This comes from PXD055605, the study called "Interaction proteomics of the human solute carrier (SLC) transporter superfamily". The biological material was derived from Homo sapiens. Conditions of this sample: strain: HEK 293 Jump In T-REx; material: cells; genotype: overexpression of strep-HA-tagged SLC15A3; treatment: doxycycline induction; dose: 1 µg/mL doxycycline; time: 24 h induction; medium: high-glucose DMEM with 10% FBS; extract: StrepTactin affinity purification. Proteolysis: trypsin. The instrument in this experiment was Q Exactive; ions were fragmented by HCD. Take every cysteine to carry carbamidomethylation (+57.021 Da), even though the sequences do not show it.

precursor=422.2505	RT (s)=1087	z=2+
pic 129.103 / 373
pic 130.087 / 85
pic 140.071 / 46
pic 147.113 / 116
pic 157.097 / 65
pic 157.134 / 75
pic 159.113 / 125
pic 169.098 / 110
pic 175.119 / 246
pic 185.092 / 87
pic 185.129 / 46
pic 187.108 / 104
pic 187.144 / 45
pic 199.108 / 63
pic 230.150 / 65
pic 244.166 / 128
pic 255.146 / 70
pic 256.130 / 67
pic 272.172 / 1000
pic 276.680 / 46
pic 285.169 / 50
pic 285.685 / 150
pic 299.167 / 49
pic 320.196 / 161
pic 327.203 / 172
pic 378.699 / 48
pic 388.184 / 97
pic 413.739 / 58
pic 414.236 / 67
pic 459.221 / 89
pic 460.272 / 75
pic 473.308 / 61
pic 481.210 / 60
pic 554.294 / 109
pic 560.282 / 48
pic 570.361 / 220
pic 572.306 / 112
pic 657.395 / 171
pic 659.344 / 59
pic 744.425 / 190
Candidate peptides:
- VSSPTKPK (prob. 99%)
Mods: none
Mass error: +0.3 ppm
Backbone bonds with an ion: 6 of 7
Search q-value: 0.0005
Source protein: General transcription factor 3C polypeptide 2 (GTF3C2, Q8WUA4)
Protein's organism: Homo sapiens
Precursor neutral mass: 842.486 Da
Annotated peaks: y1+ = 147.113 | y2+ = 244.166 | y4+ = 473.308 | y5+ = 570.361 | y5++ = 285.685 | y6+ = 657.395 | y7+ = 744.425 | b2+ = 187.108 | y1-H2O+ = 129.103 | y1-NH3+ = 130.087 | y5-H2O++ = 276.680 | y6-H2O++ = 320.196 | b2-H2O+ = 169.098 | b3-H2O+ = 256.130 | a2+ = 159.113 | p-NH3++ = 413.739 | int(PTK) = 327.203 | int(SPTK) = 414.236